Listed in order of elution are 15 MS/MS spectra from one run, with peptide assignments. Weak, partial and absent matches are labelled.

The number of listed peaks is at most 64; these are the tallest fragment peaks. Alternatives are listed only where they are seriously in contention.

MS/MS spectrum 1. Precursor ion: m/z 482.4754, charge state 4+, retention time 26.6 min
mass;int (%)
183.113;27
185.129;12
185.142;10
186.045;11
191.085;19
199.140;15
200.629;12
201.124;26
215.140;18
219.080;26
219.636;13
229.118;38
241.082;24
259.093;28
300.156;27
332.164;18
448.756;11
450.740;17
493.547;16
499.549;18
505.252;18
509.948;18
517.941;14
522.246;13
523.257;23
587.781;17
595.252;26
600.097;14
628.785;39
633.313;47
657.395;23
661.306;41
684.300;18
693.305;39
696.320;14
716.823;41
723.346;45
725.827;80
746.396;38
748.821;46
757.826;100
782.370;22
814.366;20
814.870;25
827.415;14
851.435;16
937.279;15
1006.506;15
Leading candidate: LDAIEEEEM(ox)KKM(diox)QER
Chance of being right: 85%
Formula: C77H131N21O32S2 | Residues whose order the peaks leave open: L1-D2, E7-M9, M12-R15
Peaks accounted for:
* 201.124 = a2
* 229.118 = b2
* 300.156 = b3
* 595.252 = y4
* 628.785 = y9++
* 661.306 = y10-CH4SO++
* 684.300 = y10-H2O++
* 693.305 = y10++
* 723.346 = y5
* 725.827 = y11-CH4SO++
* 748.821 = y11-H2O++
* 757.826 = y11++
* 782.370 = y12-CH4SO++
* 814.366 = y12++
* 814.870 = y12++ isotope
* 851.435 = y6

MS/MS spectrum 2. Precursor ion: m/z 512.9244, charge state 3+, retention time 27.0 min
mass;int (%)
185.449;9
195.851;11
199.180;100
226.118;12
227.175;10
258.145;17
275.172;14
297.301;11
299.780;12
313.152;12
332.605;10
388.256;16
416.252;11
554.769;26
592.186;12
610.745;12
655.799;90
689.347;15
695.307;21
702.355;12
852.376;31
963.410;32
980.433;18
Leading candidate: LISDKQM(diox)GEDLQK
Chance of being right: 90%
Formula: C63H109N17O25S | Residues whose order the peaks leave open: S3-D4, G8-D10, Q12-K13
Peaks accounted for:
* 199.180 = a2
* 227.175 = b2
* 258.145 = y2-NH3
* 275.172 = y2
* 388.256 = y3
* 554.769 = y9++
* 655.799 = y11++
* 689.347 = y6
* 852.376 = y7
* 963.410 = y8-NH3
* 980.433 = y8

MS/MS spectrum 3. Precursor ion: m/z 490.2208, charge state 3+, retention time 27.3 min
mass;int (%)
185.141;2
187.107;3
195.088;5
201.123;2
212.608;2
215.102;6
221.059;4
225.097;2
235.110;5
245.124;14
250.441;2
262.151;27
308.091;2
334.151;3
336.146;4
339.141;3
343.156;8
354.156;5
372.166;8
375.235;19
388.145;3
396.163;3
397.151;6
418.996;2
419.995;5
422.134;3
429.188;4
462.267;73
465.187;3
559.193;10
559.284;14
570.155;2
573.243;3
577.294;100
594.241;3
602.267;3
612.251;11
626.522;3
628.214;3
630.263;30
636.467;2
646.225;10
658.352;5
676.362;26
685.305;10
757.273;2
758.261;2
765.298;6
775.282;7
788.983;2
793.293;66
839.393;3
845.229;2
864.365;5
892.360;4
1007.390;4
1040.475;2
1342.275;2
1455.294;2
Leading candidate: FSHGGSGM(diox)VDSISR
Chance of being right: 90%
Formula: C59H93N19O23S | Residues whose order the peaks leave open: F1-S2, G5-S6, S13-R14
Peaks accounted for:
* 187.107 = int. VD-CO
* 195.088 = int. HG
* 201.123 = int. SI
* 215.102 = int. VD
* 221.059 = int. GM(diox)
* 225.097 = int. SH
* 235.110 = b2
* 245.124 = y2-NH3
* 262.151 = y2
* 308.091 = int. SGM(diox)
* 339.141 = int. SHGG
* 354.156 = b3-H2O
* 372.166 = b3
* 375.235 = y3
* 388.145 = b8-H2O++
* 397.151 = b8++
* 429.188 = b4
* 462.267 = y4
* 559.284 = y5-H2O
* 573.243 = b6
* 577.294 = y5
* 602.267 = a7
* 612.251 = b7-H2O
* 630.263 = b7
* 658.352 = y6-H2O
* 676.362 = y6
* 765.298 = a8
* 775.282 = b8-H2O
* 793.293 = b8
* 839.393 = y7
* 864.365 = a9
* 892.360 = b9
* 1007.390 = b10
* 1040.475 = y10

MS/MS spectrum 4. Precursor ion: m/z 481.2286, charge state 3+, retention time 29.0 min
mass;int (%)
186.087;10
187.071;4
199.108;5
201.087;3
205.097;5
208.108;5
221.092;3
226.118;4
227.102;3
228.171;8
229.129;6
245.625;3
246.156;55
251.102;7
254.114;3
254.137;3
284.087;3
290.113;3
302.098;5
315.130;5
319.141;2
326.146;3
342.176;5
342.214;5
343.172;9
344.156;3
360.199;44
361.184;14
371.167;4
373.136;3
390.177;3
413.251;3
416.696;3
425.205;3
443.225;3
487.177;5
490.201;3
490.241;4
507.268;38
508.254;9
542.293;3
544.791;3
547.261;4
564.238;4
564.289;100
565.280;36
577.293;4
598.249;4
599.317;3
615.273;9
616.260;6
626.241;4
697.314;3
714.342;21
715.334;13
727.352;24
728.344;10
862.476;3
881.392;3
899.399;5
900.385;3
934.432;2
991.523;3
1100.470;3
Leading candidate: VKNAEGDYGFN(deam)AR
Chance of being right: 95%
Formula: C62H92N18O22 | Residues whose order the peaks leave open: V1-K2, A12-R13
Peaks accounted for:
* 228.171 = b2
* 229.129 = y2-NH3
* 246.156 = y2
* 284.087 = int. EGD-H2O
* 302.098 = int. EGD
* 315.130 = int. NAE
* 342.214 = b3
* 343.172 = y3-H2O
* 344.156 = y3-NH3
* 361.184 = y3
* 373.136 = int. AEGD
* 413.251 = b4
* 443.225 = int. KNAE
* 490.241 = y4-H2O
* 508.254 = y4
* 542.293 = b5
* 565.280 = y5
* 599.317 = b6
* 697.314 = b7-NH3
* 714.342 = b7
* 728.344 = y6
* 900.385 = y8
* 934.432 = b9
* 1100.470 = y10

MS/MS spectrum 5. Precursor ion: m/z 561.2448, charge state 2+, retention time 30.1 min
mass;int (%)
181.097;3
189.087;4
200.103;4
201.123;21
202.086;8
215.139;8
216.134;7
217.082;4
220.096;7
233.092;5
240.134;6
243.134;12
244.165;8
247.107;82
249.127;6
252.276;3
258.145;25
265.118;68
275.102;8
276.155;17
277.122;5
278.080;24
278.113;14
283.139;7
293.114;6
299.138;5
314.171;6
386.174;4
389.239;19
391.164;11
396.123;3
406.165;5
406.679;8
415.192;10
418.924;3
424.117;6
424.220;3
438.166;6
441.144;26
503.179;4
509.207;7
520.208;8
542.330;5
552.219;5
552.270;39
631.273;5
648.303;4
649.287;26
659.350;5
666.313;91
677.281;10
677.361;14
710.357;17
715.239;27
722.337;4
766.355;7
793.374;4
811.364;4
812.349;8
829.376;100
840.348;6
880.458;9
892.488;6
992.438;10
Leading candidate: EYYNM(diox)LEK
Chance of being right: 90%
Formula: C49H72N10O18S | Residues whose order the peaks leave open: E7-K8
Peaks accounted for:
* 215.139 = int. LE-CO
* 243.134 = int. LE
* 249.127 = int. M(diox)L-CO
* 258.145 = y2-H2O
* 265.118 = a2
* 275.102 = b2-H2O
* 276.155 = y2
* 277.122 = int. M(diox)L
* 278.080 = int. NM(diox)
* 278.113 = int. YN
* 293.114 = b2
* 389.239 = y3
* 391.164 = int. NM(diox)L
* 406.165 = int. M(diox)LE
* 406.679 = y6-NH3++
* 415.192 = y6++
* 438.166 = b3-H2O
* 441.144 = int. YNM(diox)
* 520.208 = int. NM(diox)LE
* 552.270 = y4
* 648.303 = y5-H2O
* 649.287 = y5-NH3
* 666.313 = y5
* 715.239 = b5-H2O
* 811.364 = y6-H2O
* 812.349 = y6-NH3
* 829.376 = y6
* 992.438 = y7

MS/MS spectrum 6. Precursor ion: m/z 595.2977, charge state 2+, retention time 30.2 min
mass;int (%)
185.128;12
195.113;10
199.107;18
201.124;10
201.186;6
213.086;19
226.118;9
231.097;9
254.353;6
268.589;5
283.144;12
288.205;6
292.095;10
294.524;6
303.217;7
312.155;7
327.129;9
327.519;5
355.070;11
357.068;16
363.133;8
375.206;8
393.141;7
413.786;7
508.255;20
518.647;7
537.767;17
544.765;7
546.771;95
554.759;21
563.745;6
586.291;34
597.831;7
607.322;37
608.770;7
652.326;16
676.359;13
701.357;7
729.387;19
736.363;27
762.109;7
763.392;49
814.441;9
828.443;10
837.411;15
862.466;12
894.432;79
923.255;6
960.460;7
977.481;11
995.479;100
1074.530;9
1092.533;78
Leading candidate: PPTGTEVGM(diox)IR
Chance of being right: 85%
Formula: C49H84N14O18S | Residues whose order the peaks leave open: G8-M9, I10-R11
Peaks accounted for:
* 195.113 = b2
* 199.107 = int. PT
* 213.086 = int. TE-H2O
* 231.097 = int. TE
* 288.205 = y2
* 508.255 = y4
* 537.767 = y10-H2O++
* 546.771 = y10++
* 586.291 = parent-H2O++
* 607.322 = y5
* 736.363 = y6
* 837.411 = y7
* 894.432 = y8
* 995.479 = y9
* 1074.530 = y10-H2O
* 1092.533 = y10

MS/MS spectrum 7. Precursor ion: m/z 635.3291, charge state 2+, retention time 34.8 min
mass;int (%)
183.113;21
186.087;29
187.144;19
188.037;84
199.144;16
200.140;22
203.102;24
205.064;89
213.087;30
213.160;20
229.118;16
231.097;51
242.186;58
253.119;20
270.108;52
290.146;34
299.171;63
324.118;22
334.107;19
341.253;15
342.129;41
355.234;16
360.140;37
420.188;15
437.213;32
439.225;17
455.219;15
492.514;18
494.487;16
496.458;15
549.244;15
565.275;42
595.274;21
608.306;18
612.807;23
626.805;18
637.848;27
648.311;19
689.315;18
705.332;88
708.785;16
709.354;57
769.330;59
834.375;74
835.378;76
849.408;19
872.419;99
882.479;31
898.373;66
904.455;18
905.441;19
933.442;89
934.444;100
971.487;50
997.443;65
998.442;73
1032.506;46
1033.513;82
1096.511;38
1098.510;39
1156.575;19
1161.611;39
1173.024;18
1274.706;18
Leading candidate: LGQVYTM(diox)LGQK
Chance of being right: 40%
Peaks accounted for:
* 299.171 = b3
* 608.306 = y5
* 709.354 = y6
* 872.419 = y7
* 971.487 = y8
* 1156.575 = y10

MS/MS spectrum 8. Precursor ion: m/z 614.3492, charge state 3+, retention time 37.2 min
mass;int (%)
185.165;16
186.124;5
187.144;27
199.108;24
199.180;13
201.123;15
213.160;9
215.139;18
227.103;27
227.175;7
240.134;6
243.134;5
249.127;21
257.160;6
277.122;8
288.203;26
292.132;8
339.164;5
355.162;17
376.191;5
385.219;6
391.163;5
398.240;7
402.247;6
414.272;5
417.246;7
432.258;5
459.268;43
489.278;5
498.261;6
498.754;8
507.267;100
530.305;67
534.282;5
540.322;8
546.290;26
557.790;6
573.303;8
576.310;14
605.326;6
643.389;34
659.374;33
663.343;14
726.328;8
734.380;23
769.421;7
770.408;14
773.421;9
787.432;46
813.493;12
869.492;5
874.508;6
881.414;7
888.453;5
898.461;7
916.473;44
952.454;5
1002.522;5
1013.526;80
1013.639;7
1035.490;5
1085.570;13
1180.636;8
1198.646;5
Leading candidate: VLM(diox)KPATPGTGLIAGGAVR
Chance of being right: 90%
Formula: C80H141N23O24S | Residues whose order the peaks leave open: V1-L2, K4-T7, P8-T10, G16-R19
Peaks accounted for:
* 185.165 = a2
* 213.160 = b2
* 257.160 = y2-NH3
* 376.191 = b3
* 385.219 = y4-NH3
* 398.240 = int. KPAT
* 402.247 = y4
* 459.268 = y5
* 530.305 = y6
* 534.282 = b11-H2O++
* 643.389 = y7
* 773.421 = b7
* 813.493 = y9
* 1085.570 = b11
* 1180.636 = b12-H2O
* 1198.646 = b12

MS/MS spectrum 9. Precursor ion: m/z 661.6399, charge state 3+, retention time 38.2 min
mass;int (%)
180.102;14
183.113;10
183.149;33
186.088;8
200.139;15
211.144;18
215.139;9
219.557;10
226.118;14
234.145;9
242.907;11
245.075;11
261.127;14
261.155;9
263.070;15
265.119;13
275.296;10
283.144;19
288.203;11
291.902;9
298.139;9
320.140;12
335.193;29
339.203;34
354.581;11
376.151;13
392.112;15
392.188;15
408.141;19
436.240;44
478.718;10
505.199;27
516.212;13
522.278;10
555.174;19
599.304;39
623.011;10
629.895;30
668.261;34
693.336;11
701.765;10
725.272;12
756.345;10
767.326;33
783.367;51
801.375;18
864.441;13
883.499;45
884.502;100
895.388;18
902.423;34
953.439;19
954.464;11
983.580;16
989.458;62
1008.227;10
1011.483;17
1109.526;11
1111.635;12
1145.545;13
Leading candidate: IM(ox)DEYVAGVSTW(ox)YTTSK
Chance of being right: 90%
Formula: C88H131N19O31S | Residues whose order the peaks leave open: I1-M2, S16-K17
Peaks accounted for:
* 234.145 = y2
* 261.127 = b2
* 335.193 = y3
* 376.151 = b3
* 392.112 = int. M(ox)DE
* 392.188 = y6-H2O++
* 408.141 = int. DEY
* 436.240 = y4
* 505.199 = b4
* 555.174 = int. M(ox)DEY
* 599.304 = y5
* 668.261 = b5
* 767.326 = b6
* 783.367 = y6-H2O
* 801.375 = y6
* 895.388 = b8
* 902.423 = y7
* 989.458 = y8
* 1145.545 = y10

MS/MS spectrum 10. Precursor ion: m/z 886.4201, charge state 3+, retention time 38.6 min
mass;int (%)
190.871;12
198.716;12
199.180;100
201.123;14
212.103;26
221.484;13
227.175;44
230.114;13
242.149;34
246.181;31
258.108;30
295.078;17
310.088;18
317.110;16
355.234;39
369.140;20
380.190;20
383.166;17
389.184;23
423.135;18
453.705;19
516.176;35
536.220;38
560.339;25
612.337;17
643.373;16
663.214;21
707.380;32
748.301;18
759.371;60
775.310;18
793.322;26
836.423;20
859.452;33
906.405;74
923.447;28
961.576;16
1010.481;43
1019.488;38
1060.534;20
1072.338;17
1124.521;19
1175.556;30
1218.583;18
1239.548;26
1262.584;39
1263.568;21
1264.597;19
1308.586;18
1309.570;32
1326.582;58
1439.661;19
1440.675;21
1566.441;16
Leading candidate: IIQEGAMM(diox)IQALSDNSSEM(ox)NSLVK
Chance of being right: 65%
Runners-up: IIQEGAM(diox)MIQALSDNSSEM(ox)NSLVK [25%]
These differ only in where the modification sits.
Peaks accounted for (first sequence):
* 199.180 = a2
* 201.123 = int. LS
* 227.175 = b2
* 230.114 = int. QE-CO
* 242.149 = int. IQ
* 246.181 = y2
* 258.108 = int. QE
* 295.078 = int. MM(diox)
* 317.110 = int. SDN
* 355.234 = b3
* 423.135 = int. GAMM(diox)
* 536.220 = int. MM(diox)IQ
* 560.339 = y5
* 612.337 = b6
* 643.373 = y6-CH4SO
* 707.380 = y6
* 836.423 = y7
* 859.452 = y8-CH4SO
* 906.405 = b8
* 923.447 = y8
* 1010.481 = y9
* 1019.488 = b9
* 1124.521 = y10
* 1175.556 = y11-CH4SO
* 1218.583 = b11
* 1239.548 = y11
* 1262.584 = y12-CH4SO
* 1263.568 = y23-H2O++
* 1326.582 = y12
* 1439.661 = y13
* 1440.675 = y13 isotope

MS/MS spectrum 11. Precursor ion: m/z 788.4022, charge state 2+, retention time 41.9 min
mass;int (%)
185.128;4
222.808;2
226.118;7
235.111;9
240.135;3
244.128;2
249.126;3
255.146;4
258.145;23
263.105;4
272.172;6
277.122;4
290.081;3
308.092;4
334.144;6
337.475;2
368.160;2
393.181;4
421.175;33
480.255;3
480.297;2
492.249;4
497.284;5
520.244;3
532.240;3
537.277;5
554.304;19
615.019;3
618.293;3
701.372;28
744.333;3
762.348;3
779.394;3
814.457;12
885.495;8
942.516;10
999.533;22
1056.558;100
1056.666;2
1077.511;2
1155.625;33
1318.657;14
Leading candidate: SGLM(diox)VGGGAIFGPQPR
Chance of being right: 90%
Formula: C68H110N20O21S | Residues whose order the peaks leave open: S1-L3, P13-Q14, P15-R16
Peaks accounted for:
* 185.128 = int. AI
* 226.118 = int. PQ
* 235.111 = int. M(diox)V-CO
* 240.135 = b3-H2O
* 249.126 = int. LM(diox)-CO
* 255.146 = y2-NH3
* 258.145 = b3
* 263.105 = int. M(diox)V
* 272.172 = y2
* 277.122 = int. LM(diox)
* 334.144 = int. GLM(diox)
* 393.181 = a4
* 421.175 = b4
* 480.255 = y4-NH3
* 492.249 = a5
* 497.284 = y4
* 520.244 = b5
* 537.277 = y5-NH3
* 554.304 = y5
* 701.372 = y6
* 744.333 = b9-H2O
* 762.348 = b9
* 779.394 = parent-H2O++
* 814.457 = y7
* 885.495 = y8
* 942.516 = y9
* 999.533 = y10
* 1056.558 = y11
* 1155.625 = y12
* 1318.657 = y13

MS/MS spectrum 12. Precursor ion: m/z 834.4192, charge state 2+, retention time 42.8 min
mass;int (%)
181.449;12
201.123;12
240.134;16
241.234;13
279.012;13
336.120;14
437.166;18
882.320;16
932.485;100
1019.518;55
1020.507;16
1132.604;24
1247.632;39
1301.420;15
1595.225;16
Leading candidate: VTGYDLSP(ox)EM(ox)LAIAR
Chance of being right: 35%
Peaks accounted for:
* 201.123 = b2
* 240.134 = b3-H2O
* 336.120 = int. GYD
* 437.166 = int. TGYD
* 932.485 = y8
* 1019.518 = y9
* 1132.604 = y10
* 1247.632 = y11

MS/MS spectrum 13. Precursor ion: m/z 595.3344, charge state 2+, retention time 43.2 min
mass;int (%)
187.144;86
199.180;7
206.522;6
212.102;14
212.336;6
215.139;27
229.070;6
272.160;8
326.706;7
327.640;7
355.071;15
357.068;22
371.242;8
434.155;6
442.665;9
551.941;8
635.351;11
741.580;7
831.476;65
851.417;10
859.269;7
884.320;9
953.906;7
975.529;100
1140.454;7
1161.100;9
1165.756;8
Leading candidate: TIGSPVAM(diox)LIR
Chance of being right: 35%
Peaks accounted for:
* 187.144 = a2
* 215.139 = b2
* 272.160 = b3
* 635.351 = y5
* 831.476 = y7
* 975.529 = y9

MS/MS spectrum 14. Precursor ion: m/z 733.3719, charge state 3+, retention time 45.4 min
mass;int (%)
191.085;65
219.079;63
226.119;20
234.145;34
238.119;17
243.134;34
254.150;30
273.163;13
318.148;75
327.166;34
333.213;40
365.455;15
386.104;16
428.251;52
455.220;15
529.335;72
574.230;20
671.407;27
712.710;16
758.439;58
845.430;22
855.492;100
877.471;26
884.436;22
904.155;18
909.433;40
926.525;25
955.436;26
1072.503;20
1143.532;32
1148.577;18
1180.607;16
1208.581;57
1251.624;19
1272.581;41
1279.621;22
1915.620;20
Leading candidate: M(ox)AVIELVDYAEAPSAAPVVSK and a sodium ion in place of a proton (+21.982 Da), position not fixed by the fragments
Chance of being right: 90%
Peaks accounted for:
* 191.085 = a2
* 219.079 = b2
* 234.145 = y2
* 254.150 = b3-CH4SO
* 318.148 = b3
* 327.166 = int. APSA
* 333.213 = y3
* 428.251 = y9++
* 529.335 = y5
* 671.407 = y7
* 758.439 = y8
* 855.492 = y9
* 884.436 = y17++
* 909.433 = b8
* 926.525 = y10
* 1072.503 = b9
* 1143.532 = b10
* 1208.581 = b11-CH4SO
* 1272.581 = b11
* 1279.621 = b12-CH4SO

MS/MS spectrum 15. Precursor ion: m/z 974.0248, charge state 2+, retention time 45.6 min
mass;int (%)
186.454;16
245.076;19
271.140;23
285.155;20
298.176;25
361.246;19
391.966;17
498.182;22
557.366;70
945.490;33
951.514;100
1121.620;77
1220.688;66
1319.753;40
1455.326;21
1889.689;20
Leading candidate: unknown

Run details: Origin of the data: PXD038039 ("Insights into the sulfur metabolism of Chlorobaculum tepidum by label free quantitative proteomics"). Sample: Chlorobaculum tepidum TLS. The sample: material: extracellular sulfur globules; time: 20 hours post incubation. Proteins were subjected to digestion with trypsin. MS2 fragmentation method: HCD.